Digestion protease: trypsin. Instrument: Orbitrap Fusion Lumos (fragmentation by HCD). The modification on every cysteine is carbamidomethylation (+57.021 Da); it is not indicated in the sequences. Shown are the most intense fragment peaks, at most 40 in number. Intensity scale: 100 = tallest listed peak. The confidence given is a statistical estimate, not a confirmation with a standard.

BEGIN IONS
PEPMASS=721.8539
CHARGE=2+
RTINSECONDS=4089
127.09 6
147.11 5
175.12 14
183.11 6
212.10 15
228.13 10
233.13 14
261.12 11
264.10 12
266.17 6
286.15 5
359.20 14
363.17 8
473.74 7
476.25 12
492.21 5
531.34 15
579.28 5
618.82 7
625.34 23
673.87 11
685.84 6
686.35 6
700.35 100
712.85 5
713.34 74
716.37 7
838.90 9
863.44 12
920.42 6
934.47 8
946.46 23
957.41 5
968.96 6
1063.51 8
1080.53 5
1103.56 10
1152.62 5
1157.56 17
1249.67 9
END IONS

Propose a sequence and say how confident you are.
  (carb)-YGVEAFSDSLRR | 0.90

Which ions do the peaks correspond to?
713.34 [precursor-NH3²⁺], 531.34 [y4], 175.12 [y1], 476.25 [y8²⁺], 264.10 [b2], 1063.51 [y9-NH3], 934.47 [y8-NH3], 363.17 [b3], 618.82 [y11²⁺], 716.37 [y6-NH3], 712.85 [precursor-H2O²⁺], 492.21 [b4], 1080.53 [y9]

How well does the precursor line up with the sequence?
The calculated m/z equals 721.8548; accordingly, the error equals -1.2 ppm.